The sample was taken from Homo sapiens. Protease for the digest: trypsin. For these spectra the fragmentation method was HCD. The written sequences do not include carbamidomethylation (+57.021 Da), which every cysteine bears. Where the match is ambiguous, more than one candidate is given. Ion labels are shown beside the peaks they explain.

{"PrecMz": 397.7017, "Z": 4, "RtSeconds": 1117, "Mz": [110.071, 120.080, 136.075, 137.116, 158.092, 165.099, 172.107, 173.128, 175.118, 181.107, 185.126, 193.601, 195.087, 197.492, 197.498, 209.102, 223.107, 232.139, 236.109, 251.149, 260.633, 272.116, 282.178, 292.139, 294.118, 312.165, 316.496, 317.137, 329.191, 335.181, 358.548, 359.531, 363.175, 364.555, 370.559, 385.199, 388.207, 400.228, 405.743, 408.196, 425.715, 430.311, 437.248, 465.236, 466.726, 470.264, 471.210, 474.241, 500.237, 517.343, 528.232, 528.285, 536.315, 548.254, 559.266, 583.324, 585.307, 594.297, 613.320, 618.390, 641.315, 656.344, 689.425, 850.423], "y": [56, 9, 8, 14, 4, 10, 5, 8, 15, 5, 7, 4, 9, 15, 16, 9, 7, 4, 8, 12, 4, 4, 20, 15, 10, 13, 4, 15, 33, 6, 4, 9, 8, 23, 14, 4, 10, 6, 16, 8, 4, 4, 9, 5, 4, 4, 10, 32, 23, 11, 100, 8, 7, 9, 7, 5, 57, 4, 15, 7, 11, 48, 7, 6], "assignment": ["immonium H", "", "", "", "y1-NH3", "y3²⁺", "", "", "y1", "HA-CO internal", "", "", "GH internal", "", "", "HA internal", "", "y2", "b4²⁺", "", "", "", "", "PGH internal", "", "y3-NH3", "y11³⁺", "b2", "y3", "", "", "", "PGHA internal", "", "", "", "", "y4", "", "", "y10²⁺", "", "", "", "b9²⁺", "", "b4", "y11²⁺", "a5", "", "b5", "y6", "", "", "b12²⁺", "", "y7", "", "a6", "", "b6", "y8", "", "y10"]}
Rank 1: RCPGGLPGHAGGAAPGR (prob. 99%)
Formula: C65H106N26O19S | Calculated mass: 1586.7848 Da | Precursor error: -4.5 ppm | Cleavages seen: 13 of 16 | Protein: Tumor suppressor ARF (CDKN2A, Q8N726) | Protein positions: 99-115 | Protein's organism: Homo sapiens | Order taken from the database: R1-C2, P3-G4, G8-H9